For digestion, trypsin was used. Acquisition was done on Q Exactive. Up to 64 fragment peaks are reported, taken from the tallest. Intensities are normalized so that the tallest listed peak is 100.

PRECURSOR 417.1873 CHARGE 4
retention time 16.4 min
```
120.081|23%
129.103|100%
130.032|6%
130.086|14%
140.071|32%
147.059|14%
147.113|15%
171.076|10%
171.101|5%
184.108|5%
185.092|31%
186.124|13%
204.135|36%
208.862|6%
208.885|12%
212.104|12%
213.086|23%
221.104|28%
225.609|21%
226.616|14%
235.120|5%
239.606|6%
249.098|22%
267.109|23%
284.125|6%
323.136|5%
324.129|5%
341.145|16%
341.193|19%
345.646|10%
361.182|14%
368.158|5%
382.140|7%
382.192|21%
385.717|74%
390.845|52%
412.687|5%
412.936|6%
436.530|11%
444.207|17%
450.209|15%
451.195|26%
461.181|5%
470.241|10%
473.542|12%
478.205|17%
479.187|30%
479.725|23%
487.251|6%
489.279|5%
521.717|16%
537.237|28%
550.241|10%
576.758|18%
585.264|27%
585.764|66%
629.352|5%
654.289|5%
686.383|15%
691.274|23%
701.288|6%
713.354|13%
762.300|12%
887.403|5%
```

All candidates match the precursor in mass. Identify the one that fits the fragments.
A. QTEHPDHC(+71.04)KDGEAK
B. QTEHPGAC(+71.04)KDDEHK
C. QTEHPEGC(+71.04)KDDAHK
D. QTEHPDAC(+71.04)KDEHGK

Choice D, QTEHPDAC(+71.04)KDEHGK. The b and y ion matches total 7 for A, 6 for B, 11 for C and 15 for D.

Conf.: 90%
Assignments:
y1-H2O 129.103
y1-NH3 130.086
y1 147.113
y3^2 171.101
y2-H2O 186.124
y2 204.135
b2-H2O 212.104
b2-NH3 213.086
y4-H2O^2 226.616
int HP 235.120
b4-H2O^2 239.606
int EH-H2O 249.098
int EH 267.109
int PDA 284.125
int EHG 324.129
b3-H2O 341.145
y3 341.193
b6-H2O^2 345.646
int TEH 368.158
y10^3 390.845
precursor-H2O^4 412.687
precursor-NH3^4 412.936
y11^3 436.530
y7^2 444.207
y4 470.241
b4-H2O 478.205
b4-NH3 479.187
y8^2 479.725
y9^2 537.237
y10-H2O^2 576.758
y5 585.264
y10^2 585.764
y11^2 654.289
b6-NH3 691.274
int PDAC(+71.04)KD 701.288
y6 713.354
b7-NH3 762.300
y7 887.403